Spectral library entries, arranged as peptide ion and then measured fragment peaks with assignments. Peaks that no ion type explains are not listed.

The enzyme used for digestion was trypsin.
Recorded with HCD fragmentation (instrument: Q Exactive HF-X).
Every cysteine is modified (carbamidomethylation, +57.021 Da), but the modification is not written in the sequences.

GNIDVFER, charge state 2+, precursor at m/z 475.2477
1. 155.047 : 20 [b2-NH3]
2. 172.074 : 57 [b2]
3. 175.122 : 37 [y1]
4. 304.166 : 8 [y2]
5. 383.162 : 12 [b4-NH3]
6. 451.236 : 42 [y3]
7. 550.306 : 63 [y4]
8. 665.334 : 100 [y5]
9. 778.418 : 28 [y6]
How sure: 0.99

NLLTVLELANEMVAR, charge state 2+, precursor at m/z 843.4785
1. 175.122 : 12 [y1]
2. 183.115 : 6 [internal TV-H2O]
3. 197.131 : 4 [internal LT-H2O]
4. 200.142 : 70 [a2]
5. 201.126 : 6 [internal TV]
6. 215.142 : 7 [internal LT]
7. 228.138 : 76 [b2]
8. 246.160 : 21 [y2]
9. 313.229 : 6 [a3]
10. 323.212 : 6 [b3-H2O]
11. 324.196 : 4 [b3-NH3]
12. 341.223 : 59 [b3]
13. 345.228 : 13 [y3]
14. 356.224 : 4 [internal LEL]
15. 424.261 : 54 [b4-H2O]
16. 442.272 : 23 [b4]
17. 476.271 : 14 [y4]
18. 523.331 : 38 [b5-H2O]
19. 541.345 : 10 [b5]
20. 605.314 : 8 [y5]
21. 636.414 : 4 [b6-H2O]
22. 637.402 : 4 [b6-NH3]
23. 654.424 : 8 [b6]
24. 719.360 : 39 [y6]
25. 765.460 : 7 [b7-H2O]
26. 766.451 : 5 [b7-NH3]
27. 783.469 : 7 [b7]
28. 790.398 : 64 [y7]
29. 903.483 : 50 [y8]
30. 1015.503 : 5 [y9-NH3]
31. 1032.528 : 76 [y9]
32. 1145.614 : 100 [y10]
33. 1244.685 : 43 [y11]
34. 1327.722 : 4 [y12-H2O]
35. 1345.731 : 73 [y12]
36. 1458.816 : 18 [y13]
How sure: 0.99